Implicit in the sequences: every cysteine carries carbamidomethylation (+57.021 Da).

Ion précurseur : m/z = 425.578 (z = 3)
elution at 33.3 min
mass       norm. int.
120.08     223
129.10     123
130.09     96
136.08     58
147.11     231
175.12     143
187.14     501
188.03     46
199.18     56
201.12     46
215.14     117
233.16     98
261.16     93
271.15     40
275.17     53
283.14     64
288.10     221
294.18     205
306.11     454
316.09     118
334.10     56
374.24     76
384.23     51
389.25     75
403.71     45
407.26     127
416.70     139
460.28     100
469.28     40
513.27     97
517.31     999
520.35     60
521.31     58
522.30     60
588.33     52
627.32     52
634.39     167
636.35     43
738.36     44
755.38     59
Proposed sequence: NRLENQLIFK, 99%
Modified residues: none; Chemical formula: C57H95N17O16; Share of listed intensity explained: 30%; Cleavages seen: 8 of 9; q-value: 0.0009; Organism: Caenorhabditis elegans; Neutral mass: 1273.712 Da; Residues whose order the peaks leave open: N1-R2
Peak identities:
120.08 imm(F)
129.10 y1-H2O
130.09 y1-NH3
147.11 y1
271.15 b2
294.18 y2
374.24 int. LIF
384.23 b3
389.25 y3-H2O
407.26 y3
469.28 int. NQLI
513.27 b4
520.35 y4
627.32 b5
738.36 b6-NH3
755.38 b6

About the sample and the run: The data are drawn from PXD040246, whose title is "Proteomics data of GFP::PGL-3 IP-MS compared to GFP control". Sample source (organism): Caenorhabditis elegans. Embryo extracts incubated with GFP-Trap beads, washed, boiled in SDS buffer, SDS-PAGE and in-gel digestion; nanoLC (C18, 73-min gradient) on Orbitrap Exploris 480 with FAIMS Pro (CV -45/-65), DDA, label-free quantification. The sample: material: embryos; treatment: heat stress (26 °C); extract: GFP-Trap immunoprecipitation. The protease here was trypsin. Instrument: Orbitrap Exploris 480 (fragmentation by HCD).